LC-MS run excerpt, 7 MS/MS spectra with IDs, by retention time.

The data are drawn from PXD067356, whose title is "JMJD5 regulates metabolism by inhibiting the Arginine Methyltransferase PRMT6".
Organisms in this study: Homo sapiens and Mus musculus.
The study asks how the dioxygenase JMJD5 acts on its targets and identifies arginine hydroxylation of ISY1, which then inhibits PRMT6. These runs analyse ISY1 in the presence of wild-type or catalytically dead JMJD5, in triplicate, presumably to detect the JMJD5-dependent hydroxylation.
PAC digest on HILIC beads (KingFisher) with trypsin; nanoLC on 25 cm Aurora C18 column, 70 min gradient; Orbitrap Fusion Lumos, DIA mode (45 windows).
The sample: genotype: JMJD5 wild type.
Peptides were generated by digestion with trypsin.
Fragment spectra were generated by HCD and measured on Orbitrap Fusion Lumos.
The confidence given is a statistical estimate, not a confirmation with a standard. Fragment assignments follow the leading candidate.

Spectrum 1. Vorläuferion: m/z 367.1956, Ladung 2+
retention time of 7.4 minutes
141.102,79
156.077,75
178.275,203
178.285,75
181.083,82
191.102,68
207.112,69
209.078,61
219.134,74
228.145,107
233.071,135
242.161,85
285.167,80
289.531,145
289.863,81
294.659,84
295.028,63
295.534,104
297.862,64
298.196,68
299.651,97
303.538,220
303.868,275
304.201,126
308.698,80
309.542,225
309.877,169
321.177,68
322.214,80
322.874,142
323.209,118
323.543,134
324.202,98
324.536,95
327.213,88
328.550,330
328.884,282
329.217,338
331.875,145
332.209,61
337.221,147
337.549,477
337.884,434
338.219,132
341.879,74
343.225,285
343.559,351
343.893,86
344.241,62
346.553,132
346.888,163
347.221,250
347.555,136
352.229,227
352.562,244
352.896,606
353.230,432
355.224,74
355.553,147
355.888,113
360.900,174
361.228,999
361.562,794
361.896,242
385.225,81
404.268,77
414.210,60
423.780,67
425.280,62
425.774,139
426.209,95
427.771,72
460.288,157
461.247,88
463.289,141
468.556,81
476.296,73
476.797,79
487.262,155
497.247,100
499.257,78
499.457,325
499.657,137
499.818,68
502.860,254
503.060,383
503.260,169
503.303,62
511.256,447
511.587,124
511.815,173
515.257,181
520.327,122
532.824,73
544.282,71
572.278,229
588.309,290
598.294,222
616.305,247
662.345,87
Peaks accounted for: 219.134 is y_2 +TV, 662.345 is y_6, 285.167 is b_3 +AGR, 414.210 is b_4 +E, 515.257 is b_5 +T, 616.305 is b_6 +T, 497.247 is b_5-H2O, 598.294 is b_6-H2O, 299.651 is b_6-H2O 2+, 487.262 is a_5, 588.309 is a_6
Proposed peptides:
* AGRETTV | 90%

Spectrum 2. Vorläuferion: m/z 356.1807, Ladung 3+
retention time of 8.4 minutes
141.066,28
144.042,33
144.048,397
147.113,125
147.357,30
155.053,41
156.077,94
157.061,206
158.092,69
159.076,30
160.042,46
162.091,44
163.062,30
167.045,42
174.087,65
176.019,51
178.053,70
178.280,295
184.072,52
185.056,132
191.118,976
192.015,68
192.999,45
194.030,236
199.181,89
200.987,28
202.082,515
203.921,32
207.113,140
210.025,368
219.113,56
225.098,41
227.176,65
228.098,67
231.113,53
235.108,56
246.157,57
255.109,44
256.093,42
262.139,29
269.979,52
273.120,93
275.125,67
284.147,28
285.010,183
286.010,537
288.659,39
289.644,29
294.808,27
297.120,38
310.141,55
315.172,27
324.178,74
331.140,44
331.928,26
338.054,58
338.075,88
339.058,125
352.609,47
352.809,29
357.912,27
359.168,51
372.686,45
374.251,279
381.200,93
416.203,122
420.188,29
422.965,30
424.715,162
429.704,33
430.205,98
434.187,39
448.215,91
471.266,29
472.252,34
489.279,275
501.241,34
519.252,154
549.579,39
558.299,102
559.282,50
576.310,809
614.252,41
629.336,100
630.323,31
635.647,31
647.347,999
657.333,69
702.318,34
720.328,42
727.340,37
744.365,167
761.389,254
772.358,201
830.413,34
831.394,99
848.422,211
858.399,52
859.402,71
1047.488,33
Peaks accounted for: 147.113 is y_1 +K, 374.251 is y_3 +RA, 489.279 is y_4 +D, 576.310 is y_5 +S, 288.659 is y_5 2+, 647.347 is y_6 +A, 324.178 is y_6 2+, 761.389 is y_7 +N, 381.200 is y_7 2+, 848.422 is y_8 +S, 424.715 is y_8 2+, 219.113 is b_2 +AF, 420.188 is b_4 +SN, 471.266 is y_4-H2O, 472.252 is y_4-NH3, 558.299 is y_5-H2O, 559.282 is y_5-NH3, 629.336 is y_6-H2O, 630.323 is y_6-NH3, 315.172 is y_6-H2O 2+, 744.365 is y_7-NH3, 372.686 is y_7-NH3 2+, 830.413 is y_8-H2O, 831.394 is y_8-NH3, 416.203 is y_8-NH3 2+, 191.118 is a_2, 141.066 is int(AS-H2O), 159.076 is int(AS), 174.087 is int(SN-CO), 184.072 is int(SN-H2O), 202.082 is int(SN), 207.113 is int(FS-CO), 235.108 is int(FS), 255.109 is int(SNA-H2O), 273.120 is int(SNA), 359.168 is int(SDR), 430.205 is int(ASDR)
Proposed peptides:
* AFSNASDRAK | 99%

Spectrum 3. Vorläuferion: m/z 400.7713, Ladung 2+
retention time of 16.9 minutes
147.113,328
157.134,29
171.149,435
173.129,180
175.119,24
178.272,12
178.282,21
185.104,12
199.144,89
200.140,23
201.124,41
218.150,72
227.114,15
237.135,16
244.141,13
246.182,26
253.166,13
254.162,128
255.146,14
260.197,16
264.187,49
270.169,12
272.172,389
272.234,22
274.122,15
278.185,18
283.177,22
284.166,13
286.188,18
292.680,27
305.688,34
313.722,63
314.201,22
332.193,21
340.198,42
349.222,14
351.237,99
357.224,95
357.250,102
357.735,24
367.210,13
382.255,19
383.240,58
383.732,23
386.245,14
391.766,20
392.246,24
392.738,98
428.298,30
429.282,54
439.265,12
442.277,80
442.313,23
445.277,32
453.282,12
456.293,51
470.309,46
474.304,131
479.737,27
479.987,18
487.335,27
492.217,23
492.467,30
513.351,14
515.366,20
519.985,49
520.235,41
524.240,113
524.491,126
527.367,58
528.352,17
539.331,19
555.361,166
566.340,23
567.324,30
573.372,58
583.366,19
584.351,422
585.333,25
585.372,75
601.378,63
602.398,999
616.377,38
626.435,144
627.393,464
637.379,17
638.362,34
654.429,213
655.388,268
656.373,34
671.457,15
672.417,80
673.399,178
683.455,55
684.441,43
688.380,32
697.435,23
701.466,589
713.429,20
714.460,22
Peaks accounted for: 147.113 is y_1 +K, 246.182 is y_2 +V, 515.366 is y_4 +RL, 602.398 is y_5 +S, 701.466 is y_6 +V, 351.237 is y_6 2+, 199.144 is b_2 +VV, 442.277 is b_4 +SR, 555.361 is b_5 +L, 278.185 is b_5 2+, 654.429 is b_6 +V, 585.372 is y_5-NH3, 683.455 is y_6-H2O, 684.441 is y_6-NH3, 171.149 is a_2, 527.367 is a_5, 626.435 is a_6, 391.766 is precursor-H2O 2+, 244.141 is int(SR), 357.224 is int(SRL), 456.293 is int(VSRL)
Proposed peptides:
* VVSRLVK | 99%

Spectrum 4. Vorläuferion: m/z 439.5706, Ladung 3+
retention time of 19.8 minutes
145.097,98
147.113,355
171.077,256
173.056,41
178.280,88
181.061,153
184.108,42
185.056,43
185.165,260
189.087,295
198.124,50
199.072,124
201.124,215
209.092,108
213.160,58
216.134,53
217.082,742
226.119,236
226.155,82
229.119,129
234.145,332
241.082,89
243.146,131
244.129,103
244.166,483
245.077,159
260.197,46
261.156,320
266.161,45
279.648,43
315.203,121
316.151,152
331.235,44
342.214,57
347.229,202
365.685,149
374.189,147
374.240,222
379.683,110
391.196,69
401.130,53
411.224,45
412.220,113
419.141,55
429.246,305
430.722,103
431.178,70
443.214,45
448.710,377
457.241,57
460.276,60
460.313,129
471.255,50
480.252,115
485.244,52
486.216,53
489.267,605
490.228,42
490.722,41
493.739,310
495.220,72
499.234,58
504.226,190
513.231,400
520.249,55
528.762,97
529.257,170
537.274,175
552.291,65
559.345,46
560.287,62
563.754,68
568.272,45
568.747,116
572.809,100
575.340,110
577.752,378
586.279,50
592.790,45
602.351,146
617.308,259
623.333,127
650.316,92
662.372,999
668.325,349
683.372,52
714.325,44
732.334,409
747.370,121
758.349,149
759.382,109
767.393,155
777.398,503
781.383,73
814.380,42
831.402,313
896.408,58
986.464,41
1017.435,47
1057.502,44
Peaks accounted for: 147.113 is y_1 +K, 260.197 is y_2 +I, 331.235 is y_3 +A, 460.276 is y_4 +E, 559.345 is y_5 +V, 572.809 is y_9 2+, 623.333 is y_10 2+ +T, 379.683 is b_6 2+, 986.464 is b_8 +VE, 493.739 is b_8 2+, 1057.502 is b_9 +A, 529.257 is b_9 2+, 520.249 is b_9-H2O 2+, 145.097 is a_2
Proposed peptides:
* ATYREHVEAIK | 90%
Further peaks fit a co-eluting peptide: DENKVDGMNAPK, charge 3, m/z 439.88; its peaks: 244.166 is y_2, 245.077 is b_2, 315.203 is y_3, 429.246 is y_4, 560.287 is y_5, 586.279 is b_5, 617.308 is y_6, 732.334 is y_7, 831.402 is y_8

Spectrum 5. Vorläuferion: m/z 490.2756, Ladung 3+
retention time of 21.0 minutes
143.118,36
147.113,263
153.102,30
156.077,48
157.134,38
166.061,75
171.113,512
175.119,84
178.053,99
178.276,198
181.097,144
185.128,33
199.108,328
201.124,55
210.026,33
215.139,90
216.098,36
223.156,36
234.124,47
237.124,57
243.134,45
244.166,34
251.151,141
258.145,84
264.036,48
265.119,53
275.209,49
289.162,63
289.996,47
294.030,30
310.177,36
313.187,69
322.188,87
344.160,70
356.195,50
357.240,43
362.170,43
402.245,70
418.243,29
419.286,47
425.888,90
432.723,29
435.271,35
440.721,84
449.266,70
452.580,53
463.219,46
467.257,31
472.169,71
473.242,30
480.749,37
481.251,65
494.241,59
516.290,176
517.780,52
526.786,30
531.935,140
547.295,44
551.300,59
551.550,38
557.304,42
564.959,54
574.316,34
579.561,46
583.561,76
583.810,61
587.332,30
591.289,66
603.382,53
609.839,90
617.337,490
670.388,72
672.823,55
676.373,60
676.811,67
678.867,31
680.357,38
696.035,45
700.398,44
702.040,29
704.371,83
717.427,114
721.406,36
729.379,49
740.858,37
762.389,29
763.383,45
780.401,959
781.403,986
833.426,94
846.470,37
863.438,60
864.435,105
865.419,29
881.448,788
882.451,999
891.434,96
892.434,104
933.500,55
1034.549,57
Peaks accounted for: 147.113 is y_1 +K, 275.209 is y_2 +K, 603.382 is y_5 +TNL, 717.427 is y_6 +N, 846.470 is y_7 +E, 933.500 is y_8 +S, 467.257 is y_8 2+, 1034.549 is y_9 +T, 517.780 is y_9 2+, 574.316 is y_10 2+ +L, 609.839 is y_11 2+ +A, 452.580 is y_12 3+ +H, 251.151 is b_2 +IH, 322.188 is b_3 +A, 435.271 is b_4 +L, 700.398 is y_6-NH3, 223.156 is a_2
Proposed peptides:
* IHALTSENTNLKK | 90%

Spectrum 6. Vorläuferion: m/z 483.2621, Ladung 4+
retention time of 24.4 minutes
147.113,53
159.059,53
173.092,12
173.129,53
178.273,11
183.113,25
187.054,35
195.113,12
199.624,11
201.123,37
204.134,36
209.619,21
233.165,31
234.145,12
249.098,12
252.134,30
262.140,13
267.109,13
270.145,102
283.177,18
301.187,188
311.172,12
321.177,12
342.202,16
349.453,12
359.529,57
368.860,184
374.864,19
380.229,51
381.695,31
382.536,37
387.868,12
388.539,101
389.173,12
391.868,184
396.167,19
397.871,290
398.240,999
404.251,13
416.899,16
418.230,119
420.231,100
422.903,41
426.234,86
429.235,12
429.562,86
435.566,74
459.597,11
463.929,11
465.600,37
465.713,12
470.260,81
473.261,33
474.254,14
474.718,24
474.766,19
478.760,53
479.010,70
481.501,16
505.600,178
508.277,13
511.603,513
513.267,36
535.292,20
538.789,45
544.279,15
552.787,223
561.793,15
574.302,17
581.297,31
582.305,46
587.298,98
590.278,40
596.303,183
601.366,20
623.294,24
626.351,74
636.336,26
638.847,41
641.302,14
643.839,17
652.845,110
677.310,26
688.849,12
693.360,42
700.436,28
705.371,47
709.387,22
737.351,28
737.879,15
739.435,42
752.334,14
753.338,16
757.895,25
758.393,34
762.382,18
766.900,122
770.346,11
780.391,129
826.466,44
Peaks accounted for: 147.113 is y_1 +K, 204.134 is y_2 +G, 301.187 is y_3 +P, 398.240 is y_4 +P, 199.624 is y_4 2+, 513.267 is y_5 +D, 626.351 is y_6 +L, 739.435 is y_7 +L, 826.466 is y_8 +S, 552.787 is b_10 2+, 368.860 is b_10 3+, 596.303 is b_11 2+ +S, 397.871 is b_11 3+, 652.845 is b_12 2+ +L, 435.566 is b_12 3+, 709.387 is b_13 2+ +L, 473.261 is b_13 3+, 766.900 is b_14 2+ +D, 511.603 is b_14 3+, 283.177 is y_3-H2O, 380.229 is y_4-H2O, 581.297 is y_11-H2O 2+, 737.879 is y_14-NH3 2+, 544.279 is b_10-NH3 2+, 587.298 is b_11-H2O 2+, 643.839 is b_12-H2O 2+, 757.895 is b_14-H2O 2+, 758.393 is b_14-NH3 2+, 478.760 is precursor-H2O 4+, 479.010 is precursor-NH3 4+, 173.129 is int(SL-CO), 183.113 is int(SL-H2O), 195.113 is int(PP), 201.123 is int(SL), 249.098 is int(EH-H2O), 252.134 is int(PPG), 267.109 is int(EH), 342.202 is int(LLD), 429.235 is int(SLLD)
Proposed peptides:
* RPNARVGSEHSLLDPPGK | 90%

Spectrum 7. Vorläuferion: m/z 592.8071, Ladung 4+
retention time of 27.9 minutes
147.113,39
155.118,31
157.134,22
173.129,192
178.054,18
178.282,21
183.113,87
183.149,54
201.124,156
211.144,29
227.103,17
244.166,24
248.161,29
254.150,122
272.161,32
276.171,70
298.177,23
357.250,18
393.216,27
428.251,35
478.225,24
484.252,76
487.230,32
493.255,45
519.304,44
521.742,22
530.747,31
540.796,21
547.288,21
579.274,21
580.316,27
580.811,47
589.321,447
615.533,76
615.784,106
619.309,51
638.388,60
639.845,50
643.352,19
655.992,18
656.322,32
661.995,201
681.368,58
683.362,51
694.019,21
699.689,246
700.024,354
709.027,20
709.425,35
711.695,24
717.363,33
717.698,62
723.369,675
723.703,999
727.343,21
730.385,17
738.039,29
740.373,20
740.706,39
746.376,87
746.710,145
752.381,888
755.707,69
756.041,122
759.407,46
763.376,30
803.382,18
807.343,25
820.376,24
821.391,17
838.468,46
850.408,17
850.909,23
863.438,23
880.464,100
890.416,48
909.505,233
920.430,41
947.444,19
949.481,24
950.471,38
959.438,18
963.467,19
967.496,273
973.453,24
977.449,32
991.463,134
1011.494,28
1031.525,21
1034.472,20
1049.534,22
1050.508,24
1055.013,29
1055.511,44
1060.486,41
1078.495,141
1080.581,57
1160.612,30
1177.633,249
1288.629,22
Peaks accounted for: 147.113 is y_1 +K, 248.161 is y_2 +T, 681.368 is y_5 +NRY, 880.464 is y_7 +QA, 967.496 is y_8 +S, 484.252 is y_8 2+, 1080.581 is y_9 +L, 540.796 is y_9 2+, 1177.633 is y_10 +P, 589.321 is y_10 2+, 393.216 is y_10 3+, 639.845 is y_11 2+ +T, 683.362 is y_12 2+ +S, 763.376 is y_13 2+ +C(cam), 850.408 is y_15 2+ +SS, 619.309 is y_16 3+ +R, 661.995 is y_17 3+ +Q, 699.689 is y_18 3+ +L, 723.369 is y_19 3+ +A, 752.381 is y_20 3+ +S, 201.124 is b_2 +LS, 272.161 is b_3 +A, 1288.629 is b_12, 863.438 is y_7-NH3, 949.481 is y_8-H2O, 950.471 is y_8-NH3, 1160.612 is y_10-NH3, 580.316 is y_10-H2O 2+, 580.811 is y_10-NH3 2+, 183.113 is b_2-H2O, 254.150 is b_3-H2O, 173.129 is a_2, 244.166 is a_3, 183.149 is int(PL-CO), 211.144 is int(PL), 298.177 is int(PLS), 700.024 is y_18 3+ M+1, 723.703 is y_19 3+ M+1, 850.909 is y_15 2+ M+1
Proposed peptides:
* LSALQRSSC(cam)STPLSQANRYTK | 99%